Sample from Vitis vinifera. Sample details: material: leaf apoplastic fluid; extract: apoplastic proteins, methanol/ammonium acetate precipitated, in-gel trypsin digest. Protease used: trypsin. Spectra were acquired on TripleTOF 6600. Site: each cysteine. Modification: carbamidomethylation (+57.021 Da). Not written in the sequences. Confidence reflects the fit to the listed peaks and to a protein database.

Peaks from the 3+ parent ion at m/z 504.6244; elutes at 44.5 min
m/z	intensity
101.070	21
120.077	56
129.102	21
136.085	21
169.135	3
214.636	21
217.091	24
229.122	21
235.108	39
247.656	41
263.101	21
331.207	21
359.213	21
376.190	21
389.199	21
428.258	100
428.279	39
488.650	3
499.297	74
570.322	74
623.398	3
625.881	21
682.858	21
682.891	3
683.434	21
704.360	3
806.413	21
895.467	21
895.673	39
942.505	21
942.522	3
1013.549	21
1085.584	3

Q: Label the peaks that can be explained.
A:
* 120.08 = a1
* 214.64 = y4++
* 235.11 = a2
* 263.10 = b2
* 331.21 = y3
* 376.19 = b3
* 428.26 = y4
* 499.30 = y5
* 570.32 = y6
* 682.89 = y13++
* 683.43 = y7
* 895.47 = y9
* 942.52 = b8
* 1013.55 = b9

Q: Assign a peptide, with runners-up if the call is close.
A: FDLLKPDIAAPGVR, 99%

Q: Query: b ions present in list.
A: b2, b3, b8 and b9.

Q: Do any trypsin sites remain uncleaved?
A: None.

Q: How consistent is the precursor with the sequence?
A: Calculated m/z 504.6242 implies an error of +0.4 ppm.

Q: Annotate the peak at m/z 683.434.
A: Peak at m/z 683.434, assigned y7: the last 7 residues (IAAPGVR), charge 1+.